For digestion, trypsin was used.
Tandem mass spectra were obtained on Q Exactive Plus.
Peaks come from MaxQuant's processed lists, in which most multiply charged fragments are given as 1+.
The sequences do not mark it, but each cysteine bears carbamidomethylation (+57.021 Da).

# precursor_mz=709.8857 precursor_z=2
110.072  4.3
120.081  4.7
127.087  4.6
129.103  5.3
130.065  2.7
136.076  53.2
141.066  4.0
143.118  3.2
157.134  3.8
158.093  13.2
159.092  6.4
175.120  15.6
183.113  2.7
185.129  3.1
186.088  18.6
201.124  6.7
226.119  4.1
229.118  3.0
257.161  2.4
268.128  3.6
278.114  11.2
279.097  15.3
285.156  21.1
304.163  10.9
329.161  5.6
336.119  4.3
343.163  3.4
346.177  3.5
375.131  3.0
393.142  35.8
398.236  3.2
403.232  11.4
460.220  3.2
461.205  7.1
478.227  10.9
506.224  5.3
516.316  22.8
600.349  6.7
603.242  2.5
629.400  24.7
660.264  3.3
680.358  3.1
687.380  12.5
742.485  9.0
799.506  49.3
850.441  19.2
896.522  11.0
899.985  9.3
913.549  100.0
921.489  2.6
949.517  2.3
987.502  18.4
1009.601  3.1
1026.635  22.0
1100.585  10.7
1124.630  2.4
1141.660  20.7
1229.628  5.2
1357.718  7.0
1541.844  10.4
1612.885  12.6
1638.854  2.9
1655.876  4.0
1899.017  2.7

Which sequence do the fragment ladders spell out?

The neutral mass calculated from the precursor m/z 709.8857 and charge 2+ is 1417.757 Da.

y series, read from the C-terminus, beginning at water plus a proton (19.018):
y1 175.120: +156.102 = R
y2 304.163: +129.043 = E
y3 403.232: +99.069 = V
y4 516.316: +113.084 = L/I
y5 629.400: +113.084 = L/I
y6 742.485: +113.085 = L/I
y7 799.506: +57.021 = G
y8 913.549: +114.043 = N
y9 1026.635: +113.086 = L/I
y10 1141.660: +115.025 = D
Difference between MH+ and the last y ion: 277.10 = a gap that may be N + Y (this step gives no order)

Here is the b series, read from the N-terminus and starting from a proton (1.007):
b? 278.114: +277.107 = a gap that may be N + Y (this step gives no order)
b? 393.142: +115.028 = D
b? 506.224: +113.082 = L/I

The steps fix {277.107}DLNGLLLVER, where a mass stands for residues that they leave open. Any L could be I.

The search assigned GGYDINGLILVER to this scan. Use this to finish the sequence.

277.107: GGY, 277.106 by calculation
Calculated mass 1417.757 Da; observed 1417.757 Da.

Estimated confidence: very strong, 99%
Peak labels:
136.076  imm. Y
158.093  y1-NH3
175.120  y1
201.124  DI-CO internal
229.118  DI internal
278.114  b3
279.097  YD internal
285.156  ING internal
304.163  y2
336.119  GYD internal
343.163  DIN internal
375.131  b4-H2O
393.142  b4
403.232  y3
478.227  a5
506.224  b5
516.316  y4
603.242  b6-NH3
629.400  y5
660.264  b7-NH3
742.485  y6
799.506  y7
896.522  y8-NH3
913.549  y8
1009.601  y9-NH3
1026.635  y9
1124.630  y10-NH3
1141.660  y10